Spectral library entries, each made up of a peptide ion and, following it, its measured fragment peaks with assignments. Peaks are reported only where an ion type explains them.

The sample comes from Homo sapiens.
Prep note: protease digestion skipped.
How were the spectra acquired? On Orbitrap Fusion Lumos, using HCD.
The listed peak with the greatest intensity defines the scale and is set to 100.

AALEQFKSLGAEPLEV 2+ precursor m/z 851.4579
120.081,43 F immonium;229.118,83 y2-H2O;247.129,17 y2;256.166,19 b3;258.109,18 int. GAE;340.186,79 int. EPL;371.192,20 int. LEQ;385.208,28 b4
457.265,100 y4;513.268,21 b5;623.332,14 b12^2+;660.337,34 b6;788.435,16 b7;857.452,18 b8-H2O;988.548,16 b9;1227.640,18 b12-H2O
1245.642,69 b12
Posterior probability: 99%

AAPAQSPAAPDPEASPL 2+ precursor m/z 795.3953
157.098,3 int. SP-CO;169.097,4 int. AP;185.092,5 int. SP;213.087,3 int. PD;227.102,6 int. PE;229.155,100 y2;240.134,5 b3;297.156,14 int. PAQ
298.140,8 int. PEA;311.171,4 b4;316.187,11 y3;327.167,3 int. SPAA;368.194,3 int. APAQ;384.188,10 int. PAQS;385.171,8 int. PEAS;439.182,7 int. PDPE
439.229,3 b5;452.214,5 int. PAAPD;481.241,3 int. PAQSP;508.251,3 b6-H2O;509.234,3 b6-NH3;510.219,8 int. PDPEA;526.262,8 b6;552.276,5 int. PAQSPA
595.312,3 y6-H2O;597.252,16 int. PDPEAS;605.306,3 b7-H2O;606.290,3 b7-NH3;613.320,9 y6;623.315,12 b7;694.354,6 b8;737.399,2 a9
747.381,4 b9-H2O;748.370,3 b9-NH3;765.392,19 b9;807.392,3 y8-H2O;825.399,12 y8;896.435,4 y9;977.471,5 b11;1064.527,5 y11
1203.562,3 b13;1274.599,2 b14;1343.625,3 b15-H2O;1361.633,7 b15
Posterior probability: 99%